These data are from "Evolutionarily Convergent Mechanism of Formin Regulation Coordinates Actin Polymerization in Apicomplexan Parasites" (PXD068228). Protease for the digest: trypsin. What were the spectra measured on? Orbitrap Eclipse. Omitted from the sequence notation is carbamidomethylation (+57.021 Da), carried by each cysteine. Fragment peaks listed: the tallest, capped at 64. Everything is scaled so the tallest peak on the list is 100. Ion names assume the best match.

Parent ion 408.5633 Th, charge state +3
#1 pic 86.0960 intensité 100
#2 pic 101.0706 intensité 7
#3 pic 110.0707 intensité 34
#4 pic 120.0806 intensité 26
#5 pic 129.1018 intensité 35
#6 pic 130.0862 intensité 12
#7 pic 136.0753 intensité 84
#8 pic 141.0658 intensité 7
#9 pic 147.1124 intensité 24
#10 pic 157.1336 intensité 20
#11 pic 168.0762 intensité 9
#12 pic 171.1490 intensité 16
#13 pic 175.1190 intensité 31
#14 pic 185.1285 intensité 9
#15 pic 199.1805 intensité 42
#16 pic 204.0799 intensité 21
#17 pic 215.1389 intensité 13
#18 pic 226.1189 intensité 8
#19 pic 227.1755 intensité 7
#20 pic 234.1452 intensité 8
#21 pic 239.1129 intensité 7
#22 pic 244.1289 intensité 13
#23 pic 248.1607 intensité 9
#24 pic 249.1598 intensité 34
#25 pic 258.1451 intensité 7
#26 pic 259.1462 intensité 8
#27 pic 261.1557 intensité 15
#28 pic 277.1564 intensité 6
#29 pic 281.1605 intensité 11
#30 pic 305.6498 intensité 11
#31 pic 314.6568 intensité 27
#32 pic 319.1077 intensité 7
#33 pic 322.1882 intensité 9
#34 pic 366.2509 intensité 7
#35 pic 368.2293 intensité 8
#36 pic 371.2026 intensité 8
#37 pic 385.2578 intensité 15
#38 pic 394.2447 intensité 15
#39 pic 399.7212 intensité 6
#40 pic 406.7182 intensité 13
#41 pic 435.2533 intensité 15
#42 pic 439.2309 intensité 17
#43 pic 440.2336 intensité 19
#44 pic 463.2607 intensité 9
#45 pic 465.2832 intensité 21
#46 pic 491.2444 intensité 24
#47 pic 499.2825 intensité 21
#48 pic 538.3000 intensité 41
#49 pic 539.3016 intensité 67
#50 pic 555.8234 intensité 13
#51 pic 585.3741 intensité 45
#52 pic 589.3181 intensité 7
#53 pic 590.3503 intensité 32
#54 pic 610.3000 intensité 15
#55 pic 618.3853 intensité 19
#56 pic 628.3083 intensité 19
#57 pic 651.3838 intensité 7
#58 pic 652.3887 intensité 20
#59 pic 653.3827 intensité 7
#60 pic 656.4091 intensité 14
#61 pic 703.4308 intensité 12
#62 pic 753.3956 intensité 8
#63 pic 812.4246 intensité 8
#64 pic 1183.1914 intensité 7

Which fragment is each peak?
147.1124 [y1 +K], 261.1557 [y2 +N], 491.2444 [y4 +TE], 628.3083 [y5 +H], 314.6568 [y5^2], 371.2026 [y6^2 +I], 812.4246 [y7 +A], 406.7182 [y7^2], 463.2607 [y8^2 +I], 129.1018 [y1-18], 130.0862 [y1-17], 244.1289 [y2-17], 610.3000 [y5-18], 305.6498 [y5-18^2], 539.3016 [y10-18^2], 168.0762 [b2-18], 281.1605 [b3-18], 394.2447 [b4-18], 465.2832 [b5-18], 101.0706 [a1], 322.1882 [AIH internal], 86.0960 [Imm-L/I], 110.0707 [Imm-H]

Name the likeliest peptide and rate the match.
QGLIAIHTENK
Chance of being right: 99%

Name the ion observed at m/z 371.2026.
m/z 371.2026 is y6^2: the last 6 residues (IHTENK), charge 2+.